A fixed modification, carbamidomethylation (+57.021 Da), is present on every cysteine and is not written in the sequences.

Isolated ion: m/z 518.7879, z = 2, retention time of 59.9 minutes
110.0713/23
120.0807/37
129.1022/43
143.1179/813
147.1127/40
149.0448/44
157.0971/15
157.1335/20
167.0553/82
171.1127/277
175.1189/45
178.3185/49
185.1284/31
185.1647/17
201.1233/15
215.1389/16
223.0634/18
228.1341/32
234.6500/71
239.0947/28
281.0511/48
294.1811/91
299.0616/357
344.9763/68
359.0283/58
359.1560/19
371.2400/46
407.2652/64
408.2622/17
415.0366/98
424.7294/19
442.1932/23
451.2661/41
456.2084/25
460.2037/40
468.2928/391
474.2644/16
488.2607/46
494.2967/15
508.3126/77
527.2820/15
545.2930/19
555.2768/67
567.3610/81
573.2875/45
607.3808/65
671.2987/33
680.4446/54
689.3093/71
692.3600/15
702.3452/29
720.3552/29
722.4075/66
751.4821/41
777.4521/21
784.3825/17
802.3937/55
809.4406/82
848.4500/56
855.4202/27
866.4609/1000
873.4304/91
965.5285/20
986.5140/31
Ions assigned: 120.0807 -> imm F; 129.1022 -> y1-H2O; 143.1179 -> a2; 147.1127 -> y1; 157.0971 -> internal VG; 171.1127 -> b2; 201.1233 -> internal VT; 215.1389 -> internal TL; 228.1341 -> b3; 294.1811 -> y2; 359.1560 -> internal VGSD; 407.2652 -> y3; 424.7294 -> y8-H2O++; 474.2644 -> y9-H2O++; 508.3126 -> y4; 607.3808 -> y5; 722.4075 -> y6; 809.4406 -> y7; 848.4500 -> y8-H2O; 866.4609 -> y8; 965.5285 -> y9
Suggested sequence: AVGSDVTLFK (0.99)
Molecular formula: C47H77N11O15
Intensity explained: 54%
Bond coverage: 9 of 9
Observed mass: 1035.561 Da
Order taken from the database: none

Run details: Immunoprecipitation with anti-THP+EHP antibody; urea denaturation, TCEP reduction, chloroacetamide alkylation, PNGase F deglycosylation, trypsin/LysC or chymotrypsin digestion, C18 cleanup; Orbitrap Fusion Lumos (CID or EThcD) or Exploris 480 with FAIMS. Sample details: organism: Homo sapiens; method: Orbitrap Fusion Lumos, trypsin digest, EThcD. The protein sample was treated with trypsin for digestion. Fragment ions were generated by HCD.